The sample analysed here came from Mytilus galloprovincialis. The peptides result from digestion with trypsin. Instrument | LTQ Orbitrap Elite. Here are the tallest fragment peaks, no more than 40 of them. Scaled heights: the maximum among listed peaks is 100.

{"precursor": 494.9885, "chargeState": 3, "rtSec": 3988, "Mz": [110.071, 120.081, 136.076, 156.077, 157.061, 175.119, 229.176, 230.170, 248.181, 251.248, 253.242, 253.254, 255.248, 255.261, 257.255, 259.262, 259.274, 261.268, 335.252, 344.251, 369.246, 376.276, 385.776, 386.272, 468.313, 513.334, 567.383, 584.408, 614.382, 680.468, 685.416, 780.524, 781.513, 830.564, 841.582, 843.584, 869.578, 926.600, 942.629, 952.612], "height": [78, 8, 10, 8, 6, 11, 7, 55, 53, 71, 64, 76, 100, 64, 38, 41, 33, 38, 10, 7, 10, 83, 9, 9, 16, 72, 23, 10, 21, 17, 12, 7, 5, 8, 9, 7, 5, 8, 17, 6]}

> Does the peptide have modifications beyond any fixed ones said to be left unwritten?
Yes, list a TMT 6/10/11-plex tag on the N-terminus and a TMT 6/10/11-plex tag on K9.

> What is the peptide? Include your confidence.
(+229.16)-RVVLTATHK(+229.16)
ID confidence: very likely, 90%

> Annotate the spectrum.
m/z 110.071: immonium H
m/z 230.170: tag ion
m/z 376.276: y1
m/z 386.272: b1
m/z 468.313: b2-NH3
m/z 513.334: y2
m/z 567.383: b3-NH3
m/z 584.408: b3
m/z 614.382: y3
m/z 680.468: b4-NH3
m/z 685.416: y4
m/z 780.524: b5-H2O
m/z 781.513: b5-NH3
m/z 841.582: a6
m/z 869.578: b6
m/z 952.612: b7-H2O

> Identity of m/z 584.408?
It is b3 at m/z 584.408: the first 3 residues (RVV), charge 1+.

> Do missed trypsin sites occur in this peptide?
Cleavage was missed after R1, for a total of 1.